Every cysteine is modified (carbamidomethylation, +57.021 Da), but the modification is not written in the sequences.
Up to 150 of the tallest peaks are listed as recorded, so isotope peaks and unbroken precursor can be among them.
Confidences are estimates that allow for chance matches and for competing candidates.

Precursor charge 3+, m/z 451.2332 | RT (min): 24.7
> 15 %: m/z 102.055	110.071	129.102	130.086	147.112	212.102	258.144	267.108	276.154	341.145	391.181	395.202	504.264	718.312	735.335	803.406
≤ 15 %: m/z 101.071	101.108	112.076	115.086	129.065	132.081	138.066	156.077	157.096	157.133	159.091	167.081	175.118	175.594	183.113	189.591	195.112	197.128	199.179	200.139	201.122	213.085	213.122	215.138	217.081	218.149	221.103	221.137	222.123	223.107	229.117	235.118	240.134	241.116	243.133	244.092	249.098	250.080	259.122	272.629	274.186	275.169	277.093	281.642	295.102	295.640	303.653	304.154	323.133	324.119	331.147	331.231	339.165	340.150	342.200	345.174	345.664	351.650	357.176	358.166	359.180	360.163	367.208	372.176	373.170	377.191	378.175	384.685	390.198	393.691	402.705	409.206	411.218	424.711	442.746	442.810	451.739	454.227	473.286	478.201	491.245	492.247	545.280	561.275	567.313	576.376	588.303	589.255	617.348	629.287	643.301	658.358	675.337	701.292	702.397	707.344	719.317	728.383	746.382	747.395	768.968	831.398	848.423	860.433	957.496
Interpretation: KEHPNELLDEK (99%)
Calculated mass: 1350.6779 Da
Matched intensity: 71%
Bonds covered: 9 of 10
Precursor neutral mass: 1350.678 Da
What each peak is:
y1	147.11
y2	276.15
y3	391.18
y4	504.26
y5	617.35
y7	860.43
b2	258.14
b3	395.20
b5++	303.65
b6	735.34
b7	848.42
b7++	424.71
y1-H2O	129.10
y1-NH3	130.09
y3-H2O	373.17
y6-H2O	728.38
b2-H2O	240.13
b2-NH3	241.12
b3-H2O	377.19
b3-NH3	378.18
b3-NH3++	189.59
b6-NH3	718.31
b7-NH3	831.40
a1	101.11
a3	367.21
a6	707.34
internal LD-CO	201.12
internal PN	212.10
internal EL-CO	215.14
internal LD	229.12
internal HP	235.12
internal EL	243.13
internal NE	244.09
internal EH-H2O	249.10
internal EH	267.11
internal PNE-H2O	323.13
internal NEL-H2O	339.17
internal PNE	341.15
internal LLD	342.20
internal NEL	357.18
internal PNEL	454.23
internal EHPN	478.20
internal PNELL	567.31
imm E	102.06
imm H	110.07
b6-NH3 isotope	719.32

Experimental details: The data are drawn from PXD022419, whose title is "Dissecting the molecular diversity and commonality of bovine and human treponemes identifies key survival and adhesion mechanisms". The peptides come from proteins digested with trypsin. Run on Q Exactive.